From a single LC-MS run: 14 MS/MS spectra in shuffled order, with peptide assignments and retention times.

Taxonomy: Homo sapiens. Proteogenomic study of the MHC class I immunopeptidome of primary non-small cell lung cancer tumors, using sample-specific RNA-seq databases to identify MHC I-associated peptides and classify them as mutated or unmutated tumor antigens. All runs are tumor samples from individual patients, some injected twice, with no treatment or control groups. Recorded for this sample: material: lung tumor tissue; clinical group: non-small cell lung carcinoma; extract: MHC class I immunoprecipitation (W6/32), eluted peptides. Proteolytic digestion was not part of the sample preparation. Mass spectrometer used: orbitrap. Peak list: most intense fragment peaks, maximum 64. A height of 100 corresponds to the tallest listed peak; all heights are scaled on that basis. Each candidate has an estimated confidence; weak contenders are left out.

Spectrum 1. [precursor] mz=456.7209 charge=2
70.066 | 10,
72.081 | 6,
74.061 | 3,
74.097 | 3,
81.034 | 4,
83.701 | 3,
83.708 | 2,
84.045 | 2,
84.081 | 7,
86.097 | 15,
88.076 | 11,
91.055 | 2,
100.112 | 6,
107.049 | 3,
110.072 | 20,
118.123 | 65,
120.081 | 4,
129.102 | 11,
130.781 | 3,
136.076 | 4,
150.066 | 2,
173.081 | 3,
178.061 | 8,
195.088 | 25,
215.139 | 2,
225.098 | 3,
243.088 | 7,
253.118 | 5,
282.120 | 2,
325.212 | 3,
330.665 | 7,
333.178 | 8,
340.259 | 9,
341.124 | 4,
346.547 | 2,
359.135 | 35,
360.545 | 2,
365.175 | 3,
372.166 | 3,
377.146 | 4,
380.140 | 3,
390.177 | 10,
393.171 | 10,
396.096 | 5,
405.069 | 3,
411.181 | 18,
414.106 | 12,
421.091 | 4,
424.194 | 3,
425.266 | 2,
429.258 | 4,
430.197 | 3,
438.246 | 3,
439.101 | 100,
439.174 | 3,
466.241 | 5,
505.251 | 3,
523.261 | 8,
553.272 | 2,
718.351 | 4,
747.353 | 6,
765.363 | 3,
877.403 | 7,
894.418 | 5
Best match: GHSAAVHSF
How sure: 99%
Peak annotations:
72.08 Imm-V
110.07 Imm-H
120.08 Imm-F
195.09 b2
253.12 y2
282.12 b3
330.67 b7++
365.18 b8-H2O++
372.17 y3-H2O
390.18 y3
424.19 b5
505.25 b6-H2O
523.26 b6
718.35 y7
747.35 b8
RT: 32.1 min

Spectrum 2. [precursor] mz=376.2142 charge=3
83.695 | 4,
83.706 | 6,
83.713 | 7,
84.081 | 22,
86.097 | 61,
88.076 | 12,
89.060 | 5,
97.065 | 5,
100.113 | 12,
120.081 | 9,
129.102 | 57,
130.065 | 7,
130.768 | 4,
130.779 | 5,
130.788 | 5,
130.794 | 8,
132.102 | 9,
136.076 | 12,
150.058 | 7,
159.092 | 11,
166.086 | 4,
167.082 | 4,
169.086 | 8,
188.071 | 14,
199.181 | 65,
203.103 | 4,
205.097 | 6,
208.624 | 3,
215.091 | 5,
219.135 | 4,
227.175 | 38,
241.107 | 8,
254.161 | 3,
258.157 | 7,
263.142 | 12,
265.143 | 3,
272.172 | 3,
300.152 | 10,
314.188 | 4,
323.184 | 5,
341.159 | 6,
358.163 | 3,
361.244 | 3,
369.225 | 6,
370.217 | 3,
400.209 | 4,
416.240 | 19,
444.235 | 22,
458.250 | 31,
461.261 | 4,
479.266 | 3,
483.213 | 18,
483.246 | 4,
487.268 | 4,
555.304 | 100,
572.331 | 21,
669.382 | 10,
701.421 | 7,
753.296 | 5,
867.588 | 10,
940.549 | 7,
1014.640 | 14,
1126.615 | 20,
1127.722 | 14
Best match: RTWKPPRW
How sure: 99%
Peak annotations:
84.08 Imm-K-NH3
159.09 Imm-W
205.10 y1
258.16 b2
416.24 a3
444.24 b3
458.25 y3
555.30 y4
572.33 b4
669.38 b5
RT: 53.6 min

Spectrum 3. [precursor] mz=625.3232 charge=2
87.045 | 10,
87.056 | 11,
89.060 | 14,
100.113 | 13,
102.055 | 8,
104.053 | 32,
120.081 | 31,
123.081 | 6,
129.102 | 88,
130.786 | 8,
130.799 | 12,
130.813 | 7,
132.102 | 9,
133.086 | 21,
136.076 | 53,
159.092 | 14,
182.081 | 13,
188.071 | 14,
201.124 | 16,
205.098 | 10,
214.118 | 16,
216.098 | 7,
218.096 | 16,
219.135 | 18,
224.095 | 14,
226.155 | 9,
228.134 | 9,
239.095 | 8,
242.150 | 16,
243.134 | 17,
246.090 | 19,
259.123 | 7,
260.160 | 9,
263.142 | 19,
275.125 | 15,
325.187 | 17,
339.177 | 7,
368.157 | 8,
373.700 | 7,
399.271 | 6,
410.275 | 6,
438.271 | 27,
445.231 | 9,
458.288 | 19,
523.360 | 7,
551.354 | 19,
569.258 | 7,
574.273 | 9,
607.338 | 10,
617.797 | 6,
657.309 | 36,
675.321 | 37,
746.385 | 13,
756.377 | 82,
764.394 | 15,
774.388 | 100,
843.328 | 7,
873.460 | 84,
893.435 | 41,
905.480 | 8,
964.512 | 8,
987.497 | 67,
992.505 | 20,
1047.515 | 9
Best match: HHAVETVVNML
How sure: 99%
Peak annotations:
87.06 Imm-N
102.06 Imm-E
104.05 Imm-M
132.10 y1
263.14 y2
275.13 b2
445.23 b4
574.27 b5
657.31 b6-H2O
675.32 b6
756.38 b7-H2O
774.39 b7
873.46 b8
987.50 b9
RT: 67.7 min

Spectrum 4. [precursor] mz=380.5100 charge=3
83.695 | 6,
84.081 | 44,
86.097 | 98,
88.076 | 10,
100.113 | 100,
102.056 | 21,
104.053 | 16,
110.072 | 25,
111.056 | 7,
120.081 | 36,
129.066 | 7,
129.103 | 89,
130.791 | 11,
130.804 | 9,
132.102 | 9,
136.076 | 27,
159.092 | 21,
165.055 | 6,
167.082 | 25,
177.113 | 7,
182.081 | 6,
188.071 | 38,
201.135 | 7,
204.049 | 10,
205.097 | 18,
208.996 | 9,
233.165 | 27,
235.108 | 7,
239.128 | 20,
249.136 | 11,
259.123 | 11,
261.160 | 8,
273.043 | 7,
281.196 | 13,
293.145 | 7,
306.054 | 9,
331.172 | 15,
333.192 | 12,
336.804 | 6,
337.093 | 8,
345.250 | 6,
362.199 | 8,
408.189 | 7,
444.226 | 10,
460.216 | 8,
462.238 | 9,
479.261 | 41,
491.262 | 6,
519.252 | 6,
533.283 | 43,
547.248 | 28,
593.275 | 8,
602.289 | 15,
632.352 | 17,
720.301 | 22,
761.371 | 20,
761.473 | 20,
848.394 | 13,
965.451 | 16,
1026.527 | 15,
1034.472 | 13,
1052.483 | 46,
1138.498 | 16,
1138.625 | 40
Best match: SSRSEMEKW
How sure: 99%
Peak annotations:
84.08 Imm-K-NH3
102.06 Imm-E
104.05 Imm-M
159.09 Imm-W
205.10 y1
331.17 b3
333.19 y2
444.23 y3-H2O
462.24 y3
519.25 a5
547.25 b5
593.28 y4
965.45 y7
1034.47 y8-H2O
1052.48 y8
RT: 42.6 min

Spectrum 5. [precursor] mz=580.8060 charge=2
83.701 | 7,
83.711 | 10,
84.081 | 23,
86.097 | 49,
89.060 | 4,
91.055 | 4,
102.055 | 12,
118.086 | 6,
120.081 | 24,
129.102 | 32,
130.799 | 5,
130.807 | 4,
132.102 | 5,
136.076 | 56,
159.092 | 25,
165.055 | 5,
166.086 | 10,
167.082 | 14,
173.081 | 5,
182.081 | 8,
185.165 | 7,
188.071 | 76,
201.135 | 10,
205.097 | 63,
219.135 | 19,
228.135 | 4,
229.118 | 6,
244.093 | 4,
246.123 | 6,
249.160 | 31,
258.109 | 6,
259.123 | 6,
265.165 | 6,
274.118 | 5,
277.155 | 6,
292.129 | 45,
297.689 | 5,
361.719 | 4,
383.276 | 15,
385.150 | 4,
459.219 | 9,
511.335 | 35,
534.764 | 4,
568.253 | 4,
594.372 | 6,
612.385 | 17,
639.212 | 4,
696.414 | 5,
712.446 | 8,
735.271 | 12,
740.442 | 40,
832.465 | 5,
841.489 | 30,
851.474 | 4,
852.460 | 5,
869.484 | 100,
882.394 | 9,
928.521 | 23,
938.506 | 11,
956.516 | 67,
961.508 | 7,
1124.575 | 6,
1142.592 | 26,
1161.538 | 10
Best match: RILQTQESW
How sure: 99%
Peak annotations:
86.10 Imm-L/I
102.06 Imm-E
159.09 Imm-W
205.10 y1
258.11 internal-QE
274.12 y2-H2O
292.13 y2
297.69 b5-H2O++
361.72 b6-H2O++
383.28 b3
511.34 b4
594.37 b5-H2O
612.39 b5
712.45 a6
740.44 b6
841.49 a7
851.47 b7-H2O
852.46 b7-NH3
869.48 b7
928.52 a8
938.51 b8-H2O
956.52 b8
RT: 55.1 min

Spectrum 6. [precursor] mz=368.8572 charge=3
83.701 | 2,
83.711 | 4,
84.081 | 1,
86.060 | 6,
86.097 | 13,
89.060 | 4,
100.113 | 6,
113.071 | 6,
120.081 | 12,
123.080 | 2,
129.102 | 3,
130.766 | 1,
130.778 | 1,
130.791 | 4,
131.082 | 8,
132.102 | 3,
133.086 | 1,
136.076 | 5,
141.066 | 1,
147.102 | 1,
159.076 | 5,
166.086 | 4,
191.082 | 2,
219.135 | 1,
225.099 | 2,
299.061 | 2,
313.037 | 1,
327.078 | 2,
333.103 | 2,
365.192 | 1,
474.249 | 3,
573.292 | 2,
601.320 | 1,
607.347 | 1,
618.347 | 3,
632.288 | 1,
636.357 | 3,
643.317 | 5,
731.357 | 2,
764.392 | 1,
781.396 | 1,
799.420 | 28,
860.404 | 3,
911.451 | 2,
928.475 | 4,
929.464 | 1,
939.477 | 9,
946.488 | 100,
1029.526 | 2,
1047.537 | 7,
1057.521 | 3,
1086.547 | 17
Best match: GTFRGTRYF
How sure: 99%
Peak annotations:
120.08 Imm-F
131.08 a2
136.08 Imm-Y
141.07 b2-H2O
159.08 b2
166.09 y1
643.32 y5
799.42 y6
928.48 y7-H2O
929.46 y7-NH3
939.48 b8
946.49 y7
1029.53 y8-H2O
1047.54 y8
RT: 51.5 min

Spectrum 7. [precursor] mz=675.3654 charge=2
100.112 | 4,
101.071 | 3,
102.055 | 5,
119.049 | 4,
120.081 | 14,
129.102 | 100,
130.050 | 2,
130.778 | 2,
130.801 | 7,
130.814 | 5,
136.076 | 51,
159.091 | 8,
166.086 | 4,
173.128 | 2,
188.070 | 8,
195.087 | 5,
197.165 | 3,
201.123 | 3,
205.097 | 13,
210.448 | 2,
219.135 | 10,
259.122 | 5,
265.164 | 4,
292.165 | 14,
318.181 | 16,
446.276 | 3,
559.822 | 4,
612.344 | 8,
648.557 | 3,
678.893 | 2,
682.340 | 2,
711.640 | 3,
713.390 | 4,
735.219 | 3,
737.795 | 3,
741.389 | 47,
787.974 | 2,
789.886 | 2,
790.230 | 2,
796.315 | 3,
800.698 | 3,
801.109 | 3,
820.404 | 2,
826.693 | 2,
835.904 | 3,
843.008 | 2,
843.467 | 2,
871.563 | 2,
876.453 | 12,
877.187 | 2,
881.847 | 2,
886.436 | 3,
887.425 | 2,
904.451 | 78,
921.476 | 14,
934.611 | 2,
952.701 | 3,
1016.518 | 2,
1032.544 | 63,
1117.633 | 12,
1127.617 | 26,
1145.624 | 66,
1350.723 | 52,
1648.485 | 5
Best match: RVINEEYKIW
How sure: 99%
Peak annotations:
102.06 Imm-E
136.08 Imm-Y
159.09 Imm-W
205.10 y1
292.17 internal-YK
318.18 y2
446.28 y3
612.34 b5
713.39 a6
741.39 b6
876.45 a7
886.44 b7-H2O
887.43 b7-NH3
904.45 b7
1032.54 b8
1117.63 a9
1127.62 b9-H2O
1145.62 b9
RT: 64.4 min

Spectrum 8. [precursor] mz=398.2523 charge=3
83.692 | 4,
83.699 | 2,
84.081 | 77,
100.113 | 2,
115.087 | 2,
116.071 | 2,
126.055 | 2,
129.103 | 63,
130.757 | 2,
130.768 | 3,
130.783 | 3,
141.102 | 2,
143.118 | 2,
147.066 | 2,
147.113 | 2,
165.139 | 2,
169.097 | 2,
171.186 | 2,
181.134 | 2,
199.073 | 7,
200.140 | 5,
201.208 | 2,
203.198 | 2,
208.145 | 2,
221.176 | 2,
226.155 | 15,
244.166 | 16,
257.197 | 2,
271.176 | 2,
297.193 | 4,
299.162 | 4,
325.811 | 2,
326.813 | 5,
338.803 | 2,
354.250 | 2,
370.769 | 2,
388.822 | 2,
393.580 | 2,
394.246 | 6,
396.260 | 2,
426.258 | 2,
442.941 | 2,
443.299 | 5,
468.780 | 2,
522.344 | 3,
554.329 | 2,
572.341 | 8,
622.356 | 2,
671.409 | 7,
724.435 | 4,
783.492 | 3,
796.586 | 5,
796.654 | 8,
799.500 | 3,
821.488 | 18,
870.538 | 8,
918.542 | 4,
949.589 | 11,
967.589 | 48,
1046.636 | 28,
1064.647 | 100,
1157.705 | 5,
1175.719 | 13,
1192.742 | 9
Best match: KPPAKVEAKPK
How sure: 99%
Peak annotations:
84.08 Imm-K-NH3
129.10 y1-H2O
141.10 internal-PA-CO
147.11 y1
169.10 internal-PA
200.14 internal-AK
208.15 b2-H2O
226.16 b2
244.17 y2
297.19 internal-PAK
354.25 y3-H2O
394.25 b4
396.26 internal-PAKV
443.30 y4
522.34 b5
554.33 y5-H2O
572.34 y5
622.36 internal-PPAKVE
671.41 y6
799.50 y7
821.49 b8
870.54 y8
949.59 b9
967.59 y9
1046.64 b10
1064.65 y10
1192.74 precursor
RT: 13.2 min

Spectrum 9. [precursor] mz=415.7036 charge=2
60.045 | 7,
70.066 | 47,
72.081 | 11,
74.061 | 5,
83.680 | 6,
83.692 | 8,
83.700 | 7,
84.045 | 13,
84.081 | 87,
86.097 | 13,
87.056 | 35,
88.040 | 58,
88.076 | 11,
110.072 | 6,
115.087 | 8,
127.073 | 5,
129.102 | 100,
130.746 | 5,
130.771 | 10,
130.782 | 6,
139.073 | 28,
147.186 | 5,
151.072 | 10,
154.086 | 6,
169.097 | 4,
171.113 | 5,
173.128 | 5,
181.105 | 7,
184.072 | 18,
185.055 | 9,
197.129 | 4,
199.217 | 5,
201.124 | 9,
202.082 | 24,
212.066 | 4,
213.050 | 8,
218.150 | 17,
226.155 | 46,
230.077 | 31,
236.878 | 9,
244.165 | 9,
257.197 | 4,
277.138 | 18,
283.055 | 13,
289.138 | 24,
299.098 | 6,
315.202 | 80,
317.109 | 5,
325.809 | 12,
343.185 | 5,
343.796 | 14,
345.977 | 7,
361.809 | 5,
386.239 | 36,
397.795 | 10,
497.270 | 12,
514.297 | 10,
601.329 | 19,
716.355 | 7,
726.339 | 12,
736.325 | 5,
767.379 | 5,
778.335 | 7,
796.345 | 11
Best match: NDSQAPKA
How sure: 99%
Peak annotations:
60.05 Imm-S
70.07 Imm-P
84.05 Imm-Q-NH3
84.08 Imm-K-NH3
87.06 a1
88.04 Imm-D
201.12 y2-NH3
202.08 a2
212.07 b2-H2O
213.05 b2-NH3
218.15 y2
230.08 b2
299.10 b3-H2O
315.20 y3
317.11 b3
386.24 y4
497.27 y5-NH3
514.30 y5
601.33 y6
716.36 y7
RT: 16.0 min

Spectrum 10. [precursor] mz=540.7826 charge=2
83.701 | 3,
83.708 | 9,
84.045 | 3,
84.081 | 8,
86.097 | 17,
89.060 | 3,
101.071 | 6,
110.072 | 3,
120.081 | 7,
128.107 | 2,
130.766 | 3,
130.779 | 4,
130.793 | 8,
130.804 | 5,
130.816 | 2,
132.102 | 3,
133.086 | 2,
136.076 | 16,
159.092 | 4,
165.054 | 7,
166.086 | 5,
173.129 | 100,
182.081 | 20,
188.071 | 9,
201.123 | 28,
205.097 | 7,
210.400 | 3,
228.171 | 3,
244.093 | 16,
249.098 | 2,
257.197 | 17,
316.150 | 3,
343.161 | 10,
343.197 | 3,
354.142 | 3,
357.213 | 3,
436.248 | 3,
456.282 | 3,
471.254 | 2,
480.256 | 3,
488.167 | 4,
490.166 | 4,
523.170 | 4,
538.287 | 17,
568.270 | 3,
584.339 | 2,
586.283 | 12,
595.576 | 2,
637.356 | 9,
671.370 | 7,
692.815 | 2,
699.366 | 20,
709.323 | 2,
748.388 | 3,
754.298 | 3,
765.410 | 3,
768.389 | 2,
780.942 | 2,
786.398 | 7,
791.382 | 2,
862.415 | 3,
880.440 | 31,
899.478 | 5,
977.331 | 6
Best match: TVDQVKDLY
How sure: 99%
Peak annotations:
84.05 Imm-Q-NH3
84.08 Imm-K-NH3
86.10 Imm-L/I
101.07 Imm-Q
136.08 Imm-Y
173.13 a2
182.08 y1
201.12 b2
228.17 internal-VK
244.09 internal-DQ
316.15 b3
343.16 internal-VDQ
343.20 internal-VKD
357.21 internal-KDL
456.28 internal-VKDL
471.25 internal-DQVK
538.29 y4
637.36 y5
671.37 b6
748.39 y6-NH3
765.41 y6
768.39 b7-H2O
786.40 b7
880.44 y7
899.48 b8
RT: 51.2 min

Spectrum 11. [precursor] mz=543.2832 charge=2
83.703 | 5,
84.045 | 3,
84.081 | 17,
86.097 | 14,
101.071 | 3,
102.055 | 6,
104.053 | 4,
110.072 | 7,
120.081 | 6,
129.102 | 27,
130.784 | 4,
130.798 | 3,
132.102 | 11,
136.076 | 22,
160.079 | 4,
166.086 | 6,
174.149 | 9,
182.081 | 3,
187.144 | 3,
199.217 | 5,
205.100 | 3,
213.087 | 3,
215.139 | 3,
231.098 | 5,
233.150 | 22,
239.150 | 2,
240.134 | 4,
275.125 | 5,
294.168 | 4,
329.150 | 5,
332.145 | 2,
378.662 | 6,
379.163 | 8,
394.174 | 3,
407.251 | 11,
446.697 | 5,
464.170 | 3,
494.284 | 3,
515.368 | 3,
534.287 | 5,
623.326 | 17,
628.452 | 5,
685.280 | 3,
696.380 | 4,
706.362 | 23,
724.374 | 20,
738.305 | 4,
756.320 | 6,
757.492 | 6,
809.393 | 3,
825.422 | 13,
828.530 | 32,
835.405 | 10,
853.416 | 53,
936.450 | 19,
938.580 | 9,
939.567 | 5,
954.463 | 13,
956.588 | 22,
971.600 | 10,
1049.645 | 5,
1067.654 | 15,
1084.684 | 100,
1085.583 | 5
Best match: RHISETETL
How sure: 99%
Peak annotations:
84.05 Imm-E-H2O
86.10 Imm-L/I
102.06 Imm-E
110.07 Imm-H
132.10 y1
215.14 y2-H2O
233.15 y2
294.17 b2
332.15 internal-TET
407.25 b3
494.28 b4
623.33 b5
696.38 a6
706.36 b6-H2O
724.37 b6
825.42 a7
835.41 b7-H2O
853.42 b7
936.45 b8-H2O
954.46 b8
Looks chimeric with: KQAEIVKRL/2 at m/z 542.85, with y4 515.37, y5 628.45, y6 757.49, y7 828.53, y8 956.59
RT: 35.4 min

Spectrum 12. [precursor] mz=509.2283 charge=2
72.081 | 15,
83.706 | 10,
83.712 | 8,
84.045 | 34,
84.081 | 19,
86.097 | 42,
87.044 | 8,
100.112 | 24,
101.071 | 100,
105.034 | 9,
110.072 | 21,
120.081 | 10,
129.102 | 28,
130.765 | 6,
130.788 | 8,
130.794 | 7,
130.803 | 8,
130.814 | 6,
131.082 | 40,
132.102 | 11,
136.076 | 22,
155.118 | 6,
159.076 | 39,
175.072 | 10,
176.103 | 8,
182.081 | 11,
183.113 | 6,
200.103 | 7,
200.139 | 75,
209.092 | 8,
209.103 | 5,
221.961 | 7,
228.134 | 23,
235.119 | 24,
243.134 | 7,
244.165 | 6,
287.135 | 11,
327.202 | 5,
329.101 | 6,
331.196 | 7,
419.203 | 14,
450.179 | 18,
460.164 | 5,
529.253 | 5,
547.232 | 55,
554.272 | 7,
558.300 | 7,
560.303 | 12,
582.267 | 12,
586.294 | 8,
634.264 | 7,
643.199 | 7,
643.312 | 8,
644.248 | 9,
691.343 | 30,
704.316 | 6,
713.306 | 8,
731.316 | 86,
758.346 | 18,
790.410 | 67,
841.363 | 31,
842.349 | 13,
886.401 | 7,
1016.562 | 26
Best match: SAQPSPHYM
How sure: 99%
Peak annotations:
84.05 Imm-Q-NH3
101.07 Imm-Q
110.07 Imm-H
131.08 a2
136.08 Imm-Y
159.08 b2
287.14 b3
419.20 internal-PSPH
450.18 y3
547.23 y4
582.27 internal-PSPHY
634.26 y5
713.31 y6-H2O
731.32 y6
841.36 y7-H2O
842.35 y7-NH3
RT: 36.7 min

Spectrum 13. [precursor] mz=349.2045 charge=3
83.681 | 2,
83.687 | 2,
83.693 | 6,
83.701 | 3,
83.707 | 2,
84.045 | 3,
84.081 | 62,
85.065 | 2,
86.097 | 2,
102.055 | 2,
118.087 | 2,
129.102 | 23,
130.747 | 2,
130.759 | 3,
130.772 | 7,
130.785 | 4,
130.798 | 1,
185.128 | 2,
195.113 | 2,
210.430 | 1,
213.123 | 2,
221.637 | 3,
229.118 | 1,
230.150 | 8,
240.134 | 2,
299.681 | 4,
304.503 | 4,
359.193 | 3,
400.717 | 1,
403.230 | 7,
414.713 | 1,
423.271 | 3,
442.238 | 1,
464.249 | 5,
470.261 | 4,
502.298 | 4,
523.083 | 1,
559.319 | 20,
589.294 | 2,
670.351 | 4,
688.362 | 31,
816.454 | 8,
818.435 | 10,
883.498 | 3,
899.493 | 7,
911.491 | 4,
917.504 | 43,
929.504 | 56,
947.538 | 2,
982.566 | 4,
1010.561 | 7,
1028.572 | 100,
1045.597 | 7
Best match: KTKEGVREV
How sure: 99%
Peak annotations:
84.05 Imm-E-H2O
84.08 Imm-K-NH3
102.06 Imm-E
118.09 y1
213.12 b2-NH3
229.12 y2-H2O
230.15 b2
359.19 internal-TKE
403.23 y3
442.24 internal-EGVR
470.26 b4-NH3
502.30 y4
559.32 y5
670.35 y6-H2O
688.36 y6
816.45 y7
899.49 y8-H2O
911.49 b8-NH3
917.50 y8
1045.60 precursor
RT: 18.9 min

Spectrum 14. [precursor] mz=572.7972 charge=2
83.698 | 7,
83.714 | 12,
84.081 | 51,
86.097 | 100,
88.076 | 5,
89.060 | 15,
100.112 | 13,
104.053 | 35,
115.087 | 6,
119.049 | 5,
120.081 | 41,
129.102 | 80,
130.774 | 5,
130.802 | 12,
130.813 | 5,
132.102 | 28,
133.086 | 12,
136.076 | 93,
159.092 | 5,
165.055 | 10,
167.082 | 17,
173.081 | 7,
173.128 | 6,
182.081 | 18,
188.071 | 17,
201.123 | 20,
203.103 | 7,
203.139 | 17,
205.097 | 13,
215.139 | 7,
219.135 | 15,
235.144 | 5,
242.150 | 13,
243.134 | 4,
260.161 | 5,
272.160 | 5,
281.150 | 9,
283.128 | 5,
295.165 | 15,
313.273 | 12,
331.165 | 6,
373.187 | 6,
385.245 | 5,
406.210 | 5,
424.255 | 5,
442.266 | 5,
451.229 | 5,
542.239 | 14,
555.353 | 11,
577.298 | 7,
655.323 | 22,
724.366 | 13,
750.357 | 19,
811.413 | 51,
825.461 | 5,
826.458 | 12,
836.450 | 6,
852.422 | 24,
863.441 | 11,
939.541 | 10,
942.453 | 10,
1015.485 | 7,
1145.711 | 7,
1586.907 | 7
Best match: THMTAIVGMAL
How sure: 99%
Peak annotations:
86.10 Imm-L/I
104.05 Imm-M
132.10 y1
203.14 y2
373.19 y4-H2O
385.25 internal-TAIV
406.21 b8++
542.24 b5
655.32 b6
811.41 b8
942.45 b9
RT: 76.4 min